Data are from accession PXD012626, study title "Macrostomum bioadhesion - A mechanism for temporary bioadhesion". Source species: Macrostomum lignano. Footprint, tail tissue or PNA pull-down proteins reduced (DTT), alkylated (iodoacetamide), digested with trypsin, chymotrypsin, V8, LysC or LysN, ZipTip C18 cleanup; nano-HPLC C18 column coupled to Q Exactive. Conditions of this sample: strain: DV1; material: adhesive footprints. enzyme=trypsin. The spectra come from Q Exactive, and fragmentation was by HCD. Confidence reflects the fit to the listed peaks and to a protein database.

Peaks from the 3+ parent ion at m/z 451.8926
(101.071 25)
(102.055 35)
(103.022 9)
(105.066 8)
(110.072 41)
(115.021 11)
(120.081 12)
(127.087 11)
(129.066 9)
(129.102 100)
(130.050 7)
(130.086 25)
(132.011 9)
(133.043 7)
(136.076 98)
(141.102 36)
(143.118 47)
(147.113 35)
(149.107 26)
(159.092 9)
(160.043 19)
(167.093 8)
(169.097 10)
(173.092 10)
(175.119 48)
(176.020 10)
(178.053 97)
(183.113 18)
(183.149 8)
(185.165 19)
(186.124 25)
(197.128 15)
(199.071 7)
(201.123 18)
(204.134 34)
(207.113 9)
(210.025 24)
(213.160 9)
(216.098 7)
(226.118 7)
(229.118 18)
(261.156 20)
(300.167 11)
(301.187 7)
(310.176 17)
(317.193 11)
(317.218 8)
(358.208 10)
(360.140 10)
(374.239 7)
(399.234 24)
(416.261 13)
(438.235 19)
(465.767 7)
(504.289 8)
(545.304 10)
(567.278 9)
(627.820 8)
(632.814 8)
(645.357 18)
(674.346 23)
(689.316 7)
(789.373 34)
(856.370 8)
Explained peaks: 147.113 y1 +K | 310.176 y2 +Y | 438.235 y4 +GA | 567.278 y5 +E | 856.370 y8 +DSS | 186.124 b1 +(+57.02)-K | 300.167 b2 +N | 399.234 b3 +V | 129.102 y1-H2O | 130.086 y1-NH3 | 102.055 Imm-E | 136.076 Imm-Y
First choice: (+57.02)-KNVVDSSEGAYK
Estimated probability: 0.75
Alternatives: K(+57.02)NVVDSSEGAYK (0.15)
Too few site-determining ions to place the modification firmly.